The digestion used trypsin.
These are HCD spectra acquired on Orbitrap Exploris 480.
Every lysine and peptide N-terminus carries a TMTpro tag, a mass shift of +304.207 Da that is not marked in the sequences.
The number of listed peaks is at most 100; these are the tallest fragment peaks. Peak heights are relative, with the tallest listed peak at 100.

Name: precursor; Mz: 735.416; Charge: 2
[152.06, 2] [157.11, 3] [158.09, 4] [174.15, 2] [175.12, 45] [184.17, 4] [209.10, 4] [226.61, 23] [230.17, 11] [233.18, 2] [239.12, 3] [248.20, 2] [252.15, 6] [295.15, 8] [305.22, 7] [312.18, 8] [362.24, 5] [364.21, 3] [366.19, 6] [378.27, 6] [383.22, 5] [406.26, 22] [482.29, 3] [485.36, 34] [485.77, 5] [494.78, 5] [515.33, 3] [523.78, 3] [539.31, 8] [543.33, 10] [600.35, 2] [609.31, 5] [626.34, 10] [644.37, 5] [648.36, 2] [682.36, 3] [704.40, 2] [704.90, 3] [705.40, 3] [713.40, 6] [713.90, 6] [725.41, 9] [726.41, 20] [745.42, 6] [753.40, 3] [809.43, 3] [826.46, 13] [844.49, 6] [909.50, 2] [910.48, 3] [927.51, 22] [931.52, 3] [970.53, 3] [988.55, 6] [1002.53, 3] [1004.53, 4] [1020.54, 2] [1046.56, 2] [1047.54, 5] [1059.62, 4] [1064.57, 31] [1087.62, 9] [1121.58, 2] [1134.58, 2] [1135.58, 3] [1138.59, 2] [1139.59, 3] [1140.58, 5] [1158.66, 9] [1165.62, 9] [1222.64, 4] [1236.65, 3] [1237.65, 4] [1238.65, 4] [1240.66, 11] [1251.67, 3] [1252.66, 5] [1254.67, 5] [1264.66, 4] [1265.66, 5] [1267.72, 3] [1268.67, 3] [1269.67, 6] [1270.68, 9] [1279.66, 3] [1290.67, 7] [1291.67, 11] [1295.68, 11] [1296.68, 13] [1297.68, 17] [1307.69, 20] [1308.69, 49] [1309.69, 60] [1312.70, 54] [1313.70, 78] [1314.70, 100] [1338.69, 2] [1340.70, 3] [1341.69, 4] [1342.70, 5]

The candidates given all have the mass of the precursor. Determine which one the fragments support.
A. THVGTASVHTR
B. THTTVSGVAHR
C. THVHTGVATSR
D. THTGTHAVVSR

B, peptide THTTVSGVAHR. Count the b and y ions that match: 7 for A, 21 for B, 7 for C and 9 for D.

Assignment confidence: 99%
Peak labels:
  157.11 y1-H2O
  158.09 y1-NH3
  175.12 y1
  295.15 y2-NH3
  305.22 intact tag
  312.18 y2
  366.19 y3-NH3
  378.27 a1
  383.22 y3
  406.26 b1
  482.29 y4
  485.77 b7-H2O²⁺
  494.78 b7²⁺
  515.33 a2
  523.78 y10-H2O²⁺
  539.31 y5
  543.33 b2
  609.31 y6-NH3
  626.34 y6
  644.37 b3
  648.36 b10²⁺
  725.41 y7
  726.41 prec-H2O²⁺
  745.42 b4
  809.43 y8-NH3
  826.46 y8
  844.49 b5
  909.50 y9-H2O
  910.48 y9-NH3
  927.51 y9
  931.52 b6
  970.53 b7-H2O
  988.55 b7
  1046.56 y10-H2O
  1047.54 y10-NH3
  1059.62 a8
  1064.57 y10
  1087.62 b8
  1158.66 b9